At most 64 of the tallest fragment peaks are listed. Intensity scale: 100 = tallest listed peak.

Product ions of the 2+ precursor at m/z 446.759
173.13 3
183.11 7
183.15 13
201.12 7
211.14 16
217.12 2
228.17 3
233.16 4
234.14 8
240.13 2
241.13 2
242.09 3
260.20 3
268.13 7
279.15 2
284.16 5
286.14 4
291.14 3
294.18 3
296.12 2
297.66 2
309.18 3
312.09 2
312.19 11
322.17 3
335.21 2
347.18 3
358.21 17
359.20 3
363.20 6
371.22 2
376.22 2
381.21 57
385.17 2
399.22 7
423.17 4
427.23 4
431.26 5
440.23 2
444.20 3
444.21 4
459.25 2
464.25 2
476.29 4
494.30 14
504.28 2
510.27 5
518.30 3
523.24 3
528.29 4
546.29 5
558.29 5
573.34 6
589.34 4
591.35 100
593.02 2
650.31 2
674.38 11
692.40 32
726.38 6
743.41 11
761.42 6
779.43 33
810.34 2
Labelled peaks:
y2	234.14
y3	381.21
y4	494.30
y5	591.35
y6	692.40
y7	779.43
b2	201.12
b4	399.22
y2-NH3	217.12
y3-H2O	363.20
y4-H2O	476.29
y5-H2O	573.34
y6-H2O	674.38
y7-H2O	761.42
b2-H2O	183.11
b3-H2O	284.16
a2	173.13
int PI-CO	183.15
int PI	211.14
int TPI-H2O	294.18
int TPI	312.19
Likeliest peptide: LSTPIFSK (0.99)
Modified residues: none
Elemental formula: C42H69N9O12
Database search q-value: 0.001
Precursor neutral mass: 891.503 Da
Order taken from the database: S7-K8

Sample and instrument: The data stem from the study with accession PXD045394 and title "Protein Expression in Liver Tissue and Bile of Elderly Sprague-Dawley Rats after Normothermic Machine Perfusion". Organism of origin: Rattus norvegicus. Experimental condition: strain: Sprague-Dawley; material: liver tissue. Digest: trypsin. The experiment used impact II as its mass spectrometer.